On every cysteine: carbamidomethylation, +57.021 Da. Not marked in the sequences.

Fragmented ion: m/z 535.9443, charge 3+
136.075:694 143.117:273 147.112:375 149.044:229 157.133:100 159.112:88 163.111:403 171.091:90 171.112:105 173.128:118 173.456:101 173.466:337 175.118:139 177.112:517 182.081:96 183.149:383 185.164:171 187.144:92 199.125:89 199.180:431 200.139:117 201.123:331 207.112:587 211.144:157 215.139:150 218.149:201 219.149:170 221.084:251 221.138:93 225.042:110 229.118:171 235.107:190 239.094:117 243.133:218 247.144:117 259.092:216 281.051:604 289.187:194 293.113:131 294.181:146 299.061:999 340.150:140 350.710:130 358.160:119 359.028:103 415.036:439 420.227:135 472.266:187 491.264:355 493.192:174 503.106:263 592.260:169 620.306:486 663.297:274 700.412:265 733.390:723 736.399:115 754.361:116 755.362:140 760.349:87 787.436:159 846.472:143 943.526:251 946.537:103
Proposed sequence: AYEEVAPILEAMAAK
Match probability: 99%
Modifications: none
Formula: C72H116N16O23S
Theoretical neutral mass: 1604.8120 Da
Bond coverage: 12 of 14
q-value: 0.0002
Residues whose order the peaks leave open: A1-Y2
Assigned peaks:
136.075 694 Y immonium
143.117 273 n/a
147.112 375 y1
149.044 229 n/a
157.133 100 n/a
159.112 88 n/a
163.111 403 n/a
171.091 90 n/a
171.112 105 n/a
173.128 118 n/a
173.456 101 n/a
173.466 337 n/a
175.118 139 n/a
177.112 517 n/a
182.081 96 n/a
183.149 383 n/a
185.164 171 n/a
187.144 92 n/a
199.125 89 n/a
199.180 431 n/a
200.139 117 y2-H2O
201.123 331 y2-NH3
207.112 587 a2
211.144 157 n/a
215.139 150 n/a
218.149 201 y2
219.149 170 n/a
221.084 251 n/a
221.138 93 n/a
225.042 110 n/a
229.118 171 n/a
235.107 190 b2
239.094 117 n/a
243.133 218 n/a
247.144 117 n/a
259.092 216 n/a
281.051 604 n/a
289.187 194 y3
293.113 131 n/a
294.181 146 n/a
299.061 999 n/a
340.150 140 internal-EEV-H2O
350.710 130 n/a
358.160 119 internal-EEV
359.028 103 n/a
415.036 439 n/a
420.227 135 y4
472.266 187 y9^2+
491.264 355 y5
493.192 174 b4
503.106 263 n/a
592.260 169 b5
620.306 486 y6
663.297 274 b6
700.412 265 n/a
733.390 723 y7
736.399 115 n/a
754.361 116 n/a
755.362 140 n/a
760.349 87 b7
787.436 159 n/a
846.472 143 y8
943.526 251 y9
946.537 103 n/a

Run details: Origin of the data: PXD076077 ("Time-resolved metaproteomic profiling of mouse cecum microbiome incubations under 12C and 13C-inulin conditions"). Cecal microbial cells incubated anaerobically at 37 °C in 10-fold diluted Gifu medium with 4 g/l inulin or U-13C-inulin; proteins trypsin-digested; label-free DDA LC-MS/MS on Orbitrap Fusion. The sample was digested using trypsin. Spectra were acquired by HCD fragmentation; the instrument was Orbitrap Fusion.